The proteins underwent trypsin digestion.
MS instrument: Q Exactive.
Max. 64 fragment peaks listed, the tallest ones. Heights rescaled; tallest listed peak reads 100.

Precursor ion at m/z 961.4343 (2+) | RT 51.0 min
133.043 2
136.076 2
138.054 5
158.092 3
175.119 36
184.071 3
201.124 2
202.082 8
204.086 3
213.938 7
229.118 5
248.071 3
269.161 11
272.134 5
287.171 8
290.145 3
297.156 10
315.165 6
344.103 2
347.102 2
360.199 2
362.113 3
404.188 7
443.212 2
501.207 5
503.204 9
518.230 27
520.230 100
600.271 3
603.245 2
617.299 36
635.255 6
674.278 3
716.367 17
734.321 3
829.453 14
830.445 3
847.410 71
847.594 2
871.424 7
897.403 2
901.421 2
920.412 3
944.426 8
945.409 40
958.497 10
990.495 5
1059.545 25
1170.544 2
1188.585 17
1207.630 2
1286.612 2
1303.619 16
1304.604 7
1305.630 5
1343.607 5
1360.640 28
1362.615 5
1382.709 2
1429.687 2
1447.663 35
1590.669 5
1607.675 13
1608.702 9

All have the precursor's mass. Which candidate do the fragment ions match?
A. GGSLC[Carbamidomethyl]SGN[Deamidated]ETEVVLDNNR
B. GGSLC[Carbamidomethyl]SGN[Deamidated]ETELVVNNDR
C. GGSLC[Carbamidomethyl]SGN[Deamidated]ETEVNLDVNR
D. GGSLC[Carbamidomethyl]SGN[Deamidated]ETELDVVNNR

B
For the b and y ions, the match counts are 12 for A, 15 for B, 11 for C and 12 for D.

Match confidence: 99%
Ions assigned:
133.043 → immonium C(cam)
158.092 → y1-NH3
175.119 → y1
184.071 → b3-H2O
201.124 → internal-SL
202.082 → b3
248.071 → internal-C[Carbamidomethyl]S
272.134 → y2-H2O
287.171 → a4
290.145 → y2
297.156 → b4-H2O
315.165 → b4
404.188 → y3
501.207 → y4-NH3
518.230 → y4
600.271 → y5-NH3
617.299 → y5
716.367 → y6
829.453 → y7
958.497 → y8
1059.545 → y9
1188.585 → y10
1303.619 → y11
1343.607 → y12-NH3
1360.640 → y12
1447.663 → y13
1590.669 → y14-NH3